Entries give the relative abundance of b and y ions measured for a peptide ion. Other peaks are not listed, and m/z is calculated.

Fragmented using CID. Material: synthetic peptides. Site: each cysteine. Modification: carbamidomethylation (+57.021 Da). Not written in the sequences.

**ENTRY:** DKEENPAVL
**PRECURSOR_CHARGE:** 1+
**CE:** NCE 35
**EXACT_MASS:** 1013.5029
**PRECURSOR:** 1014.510
m/z	abundance	Annotation
883.42	100	b8
616.26	14	b5
784.35	11	b7
899.48	5	y8
399.26	4	y4
502.21	3	b4
513.30	2	y5
713.31	2	b6
373.17	1	b3

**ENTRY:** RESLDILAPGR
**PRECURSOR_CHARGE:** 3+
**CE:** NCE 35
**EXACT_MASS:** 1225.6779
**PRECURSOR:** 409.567
m/z	abundance	Annotation
449.75	100	b8^2
400.23	85	y4
329.19	81	y3
714.38	50	b6
513.31	30	y5
601.29	27	b5
257.16	21	y5^2
357.69	19	b6^2
414.23	14	b7^2
200.62	10	y4^2
165.10	9	y3^2
313.70	8	y6^2
827.46	8	b7
232.14	2	y2
301.15	2	b5^2
486.27	2	b4
898.50	2	b8
498.28	1	b9^2

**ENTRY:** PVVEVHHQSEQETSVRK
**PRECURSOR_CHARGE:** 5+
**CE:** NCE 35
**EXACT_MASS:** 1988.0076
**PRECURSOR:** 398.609
m/z	abundance	Annotation
296.20	100	b3
424.24	73	y7^2
489.31	73	y4
381.52	53	b10^3
425.24	50	b4
338.51	43	b9^3
467.22	37	b12^3
360.21	30	y6^2
635.81	23	b11^2
571.78	20	b10^2
197.13	17	b2
507.26	17	b9^2
565.28	17	y14^3
463.75	13	b8^2
488.76	13	y8^2
661.37	13	b6
245.16	10	y4^2
309.50	10	b8^3
443.56	10	y11^3
522.27	10	y13^3
532.27	10	y9^2
562.94	10	b15^3
303.21	7	y2
326.17	7	y8^3
331.19	7	b6^2
402.28	7	y3
590.36	7	y5
598.30	7	y15^3
500.91	3	b13^3
524.31	3	b5
596.30	3	y10^2

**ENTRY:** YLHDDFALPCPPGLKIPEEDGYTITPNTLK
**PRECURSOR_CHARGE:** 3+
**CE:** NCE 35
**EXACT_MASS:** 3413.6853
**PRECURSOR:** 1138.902
m/z	abundance	Annotation
1220.62	100	y22^2
975.46	56	b8
1092.08	51	y20^2
1577.77	41	y14
1578.26	36	b28^2
919.47	28	b16^2
1107.60	26	y10
1277.17	26	y23^2
862.37	21	b7
862.93	19	b15^2
1312.69	19	y24^2
1501.25	18	y27^2
1232.54	16	b10
1386.22	16	y25^2
1443.73	12	y26^2
1422.18	11	b25^2
845.93	10	y15^2
572.34	9	y5
791.34	9	b6
1222.63	9	y11
673.39	8	y6
887.52	8	y8
1264.59	8	b22^2
1371.66	8	b24^2
1032.52	7	b18^2
789.39	6	y14^2
1050.58	6	y9
1569.78	6	y28^2
644.27	5	b5
1172.10	5	y21^2
1351.67	5	y12
1690.85	5	y15
786.47	4	y7
1043.56	4	y19^2
1097.04	4	b19^2
1154.55	4	b20^2
1315.12	4	b23^2
1596.75	4	b14
414.21	3	b3
529.24	3	b4
798.88	3	b14^2
909.98	3	y16^2
1072.51	3	b9
396.17	2	b6^2
713.83	2	b12^2
966.52	2	y17^2
995.03	2	y18^2
1329.59	2	b11
1527.73	2	b27^2
1634.80	2	b29^2
1837.93	2	b16
742.34	1	b13^2
968.00	1	b17^2
1483.67	1	b13

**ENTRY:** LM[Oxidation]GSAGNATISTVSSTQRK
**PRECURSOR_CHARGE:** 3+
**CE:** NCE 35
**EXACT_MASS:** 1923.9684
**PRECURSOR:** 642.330
m/z	abundance	Annotation
832.93	100	y17^2
725.39	16	y14^2
604.34	12	y11^2
760.90	12	y15^2
804.42	6	y16^2
906.50	4	y8
261.13	3	b2
706.38	2	y6
805.45	2	y7

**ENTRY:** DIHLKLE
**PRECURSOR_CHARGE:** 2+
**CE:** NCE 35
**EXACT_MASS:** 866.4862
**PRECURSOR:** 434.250
m/z	abundance	Annotation
320.19	100	y5^2
376.74	29	y6^2
502.32	28	y4
639.38	23	y5
366.18	15	b3
389.24	8	y3
720.44	7	b6
479.26	6	b4
148.06	5	y1
251.67	5	y4^2
261.14	5	y2
360.72	4	b6^2
607.36	4	b5
229.12	3	b2

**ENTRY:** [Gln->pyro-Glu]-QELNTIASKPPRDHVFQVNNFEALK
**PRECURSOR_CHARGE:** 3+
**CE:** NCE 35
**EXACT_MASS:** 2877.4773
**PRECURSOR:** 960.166
m/z	abundance	Annotation
1099.08	100	y19^2
1063.56	45	y18^2
569.26	27	b5
1310.15	23	b23^2
1209.63	22	y10
835.43	21	y7
1020.04	21	y17^2
1155.62	21	y20^2
1366.69	16	b24^2
1445.75	13	y12
717.37	12	b13^2
1274.63	12	b22^2
934.50	11	y8
1206.15	10	y21^2
753.38	9	b7
907.47	9	y15^2
1022.53	9	b18^2
682.34	8	b6
1062.56	7	y9
908.97	6	b16^2
1079.56	6	b19^2
1136.58	6	b20^2
331.23	4	y3
721.39	4	y6
723.38	4	y12^2
840.41	4	b8
858.94	4	y14^2
1308.69	4	y11
1433.74	4	b13
468.21	3	b4
785.90	3	b14^2
1065.56	3	b10
460.28	2	y4
533.28	2	b10^2
607.34	2	y5
654.85	2	y11^2
973.00	2	b17^2
1318.71	2	b12
1560.78	2	y13
354.17	1	b3
467.75	1	y8^2
581.81	1	b11^2
605.32	1	y10^2
659.86	1	b12^2
1263.17	1	y22^2
1319.71	1	y23^2

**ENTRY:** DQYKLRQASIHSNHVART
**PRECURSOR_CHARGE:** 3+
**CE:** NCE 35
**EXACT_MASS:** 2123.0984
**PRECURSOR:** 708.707
m/z	abundance	Annotation
670.86	100	b11^2
697.37	60	y6
784.41	46	y7
941.01	23	y16^2
859.48	19	y15^2
921.46	19	y8
583.33	18	y5
795.43	18	y14^2
648.34	15	b5
461.24	14	y8^2
1203.65	14	b10
839.92	11	b14^2
889.46	11	b15^2
446.27	10	y4
771.39	10	b13^2
738.89	9	y13^2
932.49	9	b7
602.33	7	b10^2
244.09	6	b2
347.20	6	y3
596.81	5	y11^2
545.79	4	b9^2
561.29	4	y10^2
660.84	4	y12^2
924.98	4	b16^2
1003.53	4	b8
292.17	3	y5^2
392.71	3	y7^2
517.78	3	y9^2
535.25	3	b4
714.37	3	b12^2
804.44	3	b6
1005.04	3	y17^2
1034.55	3	y9
1090.56	3	b9
276.17	2	y2
402.72	2	b6^2
407.16	2	b3
466.75	2	b7^2
502.27	2	b8^2
1121.58	2	y10
1340.71	2	b11
349.19	1	y6^2
1192.62	1	y11

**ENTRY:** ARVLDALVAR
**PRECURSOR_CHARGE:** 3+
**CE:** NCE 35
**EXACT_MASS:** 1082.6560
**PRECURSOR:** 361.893
m/z	abundance	Annotation
345.22	100	y3
370.23	78	b7^2
246.16	42	y2
419.76	40	b8^2
626.36	34	b6
229.66	16	y4^2
313.68	15	b6^2
458.31	14	y4
739.45	12	b7
555.32	11	b5
173.12	10	y3^2
265.18	8	y5^2
455.28	4	b9^2
278.17	3	b5^2
440.30	3	b4
529.35	3	y5
175.12	2	y1
322.69	2	y6^2
327.21	1	b3
644.37	1	y6

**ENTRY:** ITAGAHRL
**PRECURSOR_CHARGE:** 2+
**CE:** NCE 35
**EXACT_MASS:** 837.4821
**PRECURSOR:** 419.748
m/z	abundance	Annotation
414.23	100	b5
312.68	13	y6^2
624.36	12	y6
363.21	11	y7^2
553.32	6	y5
354.20	5	b7^2
215.14	3	b2
496.30	3	y4
425.26	2	y3
725.41	2	y7
288.20	1	y2
551.29	1	b6

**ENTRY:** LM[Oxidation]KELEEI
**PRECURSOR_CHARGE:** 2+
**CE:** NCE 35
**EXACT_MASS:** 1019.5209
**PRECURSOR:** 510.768
m/z	abundance	Annotation
445.22	100	b7^2
760.39	97	b6
889.43	34	b7
261.13	23	b2
631.35	20	b5
454.23	14	y7^2
907.44	14	y7
632.31	10	y5
390.19	7	y3
380.71	5	y6^2
389.22	5	b3
518.26	5	b4
503.27	4	y4
316.18	2	b5^2

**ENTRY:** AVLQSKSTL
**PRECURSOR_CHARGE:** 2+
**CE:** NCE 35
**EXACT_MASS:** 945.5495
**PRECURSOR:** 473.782
m/z	abundance	Annotation
388.73	100	y7^2
776.45	42	y7
535.31	34	y5
663.37	32	y6
815.46	23	b8
171.11	16	b2
284.20	14	b3
412.26	10	b4
448.28	8	y4
714.41	8	b7
627.38	7	b6
233.15	6	y2
499.29	6	b5
320.18	3	y3
408.23	3	b8^2
438.26	3	y8^2

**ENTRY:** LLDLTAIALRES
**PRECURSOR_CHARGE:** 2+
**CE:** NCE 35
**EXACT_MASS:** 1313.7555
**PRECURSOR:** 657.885
m/z	abundance	Annotation
1080.68	100	b10
605.36	79	b11^2
540.84	78	b10^2
575.31	78	y5
391.19	70	y3
504.28	60	y4
811.49	52	b8
924.58	52	b9
688.40	51	y6
601.34	49	y11^2
627.37	44	b6
740.46	41	b7
759.44	40	y7
860.48	32	y8
1088.59	25	y10
556.33	19	b5
342.20	17	b3
455.29	11	b4
235.09	10	y2
973.57	7	y9
227.18	6	b2
544.80	6	y10^2
487.29	3	y9^2
1209.72	2	b11
344.70	1	y6^2

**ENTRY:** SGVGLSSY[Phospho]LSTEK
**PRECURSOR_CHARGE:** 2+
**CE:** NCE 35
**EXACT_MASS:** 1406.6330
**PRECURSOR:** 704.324
m/z	abundance	Annotation
994.41	100	y8
907.38	33	y7
1164.52	26	y10
414.23	20	b5
632.30	17	y11^2
577.32	12	y5
1107.50	12	y9
1132.49	12	b11
582.76	11	y10^2
820.35	11	y6
464.24	10	y4
660.81	8	y12^2
1261.53	8	b12
944.41	7	b9
377.20	6	y3
501.27	6	b6
301.15	5	b4
244.13	4	b3
497.71	4	y8^2
831.33	4	b8
554.25	3	y9^2
588.30	3	b7
1031.44	3	b10
276.16	2	y2